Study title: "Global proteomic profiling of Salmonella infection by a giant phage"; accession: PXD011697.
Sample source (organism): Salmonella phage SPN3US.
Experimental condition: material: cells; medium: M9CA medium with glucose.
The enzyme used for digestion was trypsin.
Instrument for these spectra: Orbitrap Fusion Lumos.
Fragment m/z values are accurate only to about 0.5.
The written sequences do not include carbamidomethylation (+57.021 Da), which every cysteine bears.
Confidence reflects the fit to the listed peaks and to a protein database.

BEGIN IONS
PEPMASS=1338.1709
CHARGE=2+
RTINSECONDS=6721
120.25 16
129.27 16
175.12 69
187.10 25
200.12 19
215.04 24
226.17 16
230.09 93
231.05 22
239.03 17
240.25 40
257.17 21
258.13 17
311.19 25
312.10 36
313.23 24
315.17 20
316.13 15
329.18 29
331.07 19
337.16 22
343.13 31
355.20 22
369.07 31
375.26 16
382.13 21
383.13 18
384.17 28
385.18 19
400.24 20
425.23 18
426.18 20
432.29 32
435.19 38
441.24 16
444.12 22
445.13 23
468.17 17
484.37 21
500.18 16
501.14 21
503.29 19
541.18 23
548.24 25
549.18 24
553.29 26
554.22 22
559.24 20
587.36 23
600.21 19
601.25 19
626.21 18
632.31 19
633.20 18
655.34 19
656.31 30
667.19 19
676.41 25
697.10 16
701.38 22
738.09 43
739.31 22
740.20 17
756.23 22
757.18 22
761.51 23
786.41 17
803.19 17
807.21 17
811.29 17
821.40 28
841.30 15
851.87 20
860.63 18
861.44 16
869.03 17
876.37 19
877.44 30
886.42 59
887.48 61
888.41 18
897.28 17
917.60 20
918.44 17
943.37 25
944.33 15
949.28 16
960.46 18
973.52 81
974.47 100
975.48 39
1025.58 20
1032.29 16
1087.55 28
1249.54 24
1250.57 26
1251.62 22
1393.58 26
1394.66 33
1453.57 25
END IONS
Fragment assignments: 175.12 = y1 | 435.19 = y3 | 548.24 = y4 | 676.41 = y5 | 886.42 = y7 | 973.52 = y8 | 1249.54 = y10 | 230.09 = b2 | 343.13 = b3 | 444.12 = b4 | 559.24 = b5 | 960.46 = b8 | 426.18 = b4-18 | 541.18 = b5-18 | 655.34 = b6-18 | 656.31 = b6-17 | 756.23 = b7-18 | 943.37 = b8-17 | 315.17 = a3 | 944.33 = b8-17 M+1
Matches:
1. TQLTDNTWYTSDYISPLQLFIR, 99%
Modifications: none
Chemical formula: C123H183N29O38
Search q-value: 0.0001